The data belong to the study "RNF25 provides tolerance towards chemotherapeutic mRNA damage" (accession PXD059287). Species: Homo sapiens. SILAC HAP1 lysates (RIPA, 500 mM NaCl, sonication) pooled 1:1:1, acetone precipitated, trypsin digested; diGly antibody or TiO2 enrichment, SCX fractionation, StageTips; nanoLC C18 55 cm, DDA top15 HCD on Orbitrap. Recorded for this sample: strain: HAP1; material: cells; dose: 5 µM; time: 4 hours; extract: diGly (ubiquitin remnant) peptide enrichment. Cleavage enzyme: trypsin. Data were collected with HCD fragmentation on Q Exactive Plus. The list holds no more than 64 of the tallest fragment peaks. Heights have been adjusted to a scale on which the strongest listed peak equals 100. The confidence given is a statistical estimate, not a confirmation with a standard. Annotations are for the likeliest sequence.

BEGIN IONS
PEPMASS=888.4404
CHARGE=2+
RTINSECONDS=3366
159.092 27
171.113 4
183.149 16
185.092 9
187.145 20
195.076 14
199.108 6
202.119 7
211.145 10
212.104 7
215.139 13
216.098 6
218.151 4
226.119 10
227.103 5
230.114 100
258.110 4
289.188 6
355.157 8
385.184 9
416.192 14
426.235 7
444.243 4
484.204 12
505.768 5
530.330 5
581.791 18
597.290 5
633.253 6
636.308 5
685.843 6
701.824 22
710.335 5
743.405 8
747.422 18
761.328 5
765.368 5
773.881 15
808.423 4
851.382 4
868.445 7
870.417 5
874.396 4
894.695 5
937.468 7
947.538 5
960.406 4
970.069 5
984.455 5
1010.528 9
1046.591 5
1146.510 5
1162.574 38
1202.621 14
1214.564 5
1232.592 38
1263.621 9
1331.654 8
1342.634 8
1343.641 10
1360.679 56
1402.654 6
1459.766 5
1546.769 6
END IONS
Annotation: [(218.151, "y2 +AK"), (289.188, "y3 +A"), (530.330, "y5 +QL"), (808.423, "y7 +YD"), (937.468, "y8 +E"), (1162.574, "y10 +PQ"), (581.791, "y10(2+)"), (1263.621, "y11 +T"), (1360.679, "y12 +P"), (1546.769, "y13 +W"), (773.881, "y13(2+)"), (230.114, "b2 +TQ"), (416.192, "b3 +W"), (1343.641, "y12-NH3"), (765.368, "y13-NH3(2+)"), (212.104, "b2-H2O"), (202.119, "a2"), (171.113, "int(PT-CO)"), (199.108, "int(PT)"), (226.119, "int(PQ)"), (258.110, "int(QE)"), (385.184, "int(WPT)"), (633.253, "int(PQEYD)"), (159.092, "Imm-W")]
Best match: TQWPTPQEYDQLAAK
Confidence: secure
PTMs: none
Chemical formula: C80H118N20O26
Precursor mass error: +7.7 ppm
Bond coverage: 9 of 14
Measured neutral mass: 1774.866 Da
Order taken from the database: T1-Q2, P6-Q7, Y9-D10, Q11-L12, A14-K15